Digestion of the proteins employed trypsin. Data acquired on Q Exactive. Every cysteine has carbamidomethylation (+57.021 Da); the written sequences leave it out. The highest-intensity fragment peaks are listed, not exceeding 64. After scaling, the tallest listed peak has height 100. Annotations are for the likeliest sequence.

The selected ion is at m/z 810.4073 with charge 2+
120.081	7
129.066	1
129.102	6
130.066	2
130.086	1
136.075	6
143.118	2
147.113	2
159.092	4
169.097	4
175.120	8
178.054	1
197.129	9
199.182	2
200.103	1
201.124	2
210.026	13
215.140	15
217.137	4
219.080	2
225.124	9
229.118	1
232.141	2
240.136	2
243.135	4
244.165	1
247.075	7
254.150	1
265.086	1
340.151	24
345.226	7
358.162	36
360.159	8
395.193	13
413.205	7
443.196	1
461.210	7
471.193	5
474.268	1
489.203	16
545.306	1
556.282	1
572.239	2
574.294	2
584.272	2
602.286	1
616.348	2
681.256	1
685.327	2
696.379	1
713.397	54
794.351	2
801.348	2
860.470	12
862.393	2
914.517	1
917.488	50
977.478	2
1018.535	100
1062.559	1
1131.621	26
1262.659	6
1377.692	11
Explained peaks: 175.120 y1, 232.141 y2, 345.226 y3, 474.268 y4, 545.306 y5, 616.348 y6, 713.397 y7, 860.470 y8, 917.488 y9, 1018.535 y10, 1131.621 y11, 1262.659 y12, 1377.692 y13, 243.135 b2, 358.162 b3, 489.203 b4, 602.286 b5, 225.124 b2-H2O, 340.151 b3-H2O, 471.193 b4-H2O, 584.272 b5-H2O, 685.327 b6-H2O, 215.140 a2, 461.210 a4, 574.294 a5, 169.097 int PA, 201.124 int ID-CO, 219.080 int DM-CO, 229.118 int ID, 240.136 int PAA, 247.075 int DM, 360.159 int IDM, 120.081 imm(F)
Proposed peptide: EIDMITGFPAAELGR
Est. probability: 99%
Other contenders: -
Modifications: none
Molecular formula: C71H114N18O23S
Precursor error: -1.5 ppm
Measured neutral mass: 1618.800 Da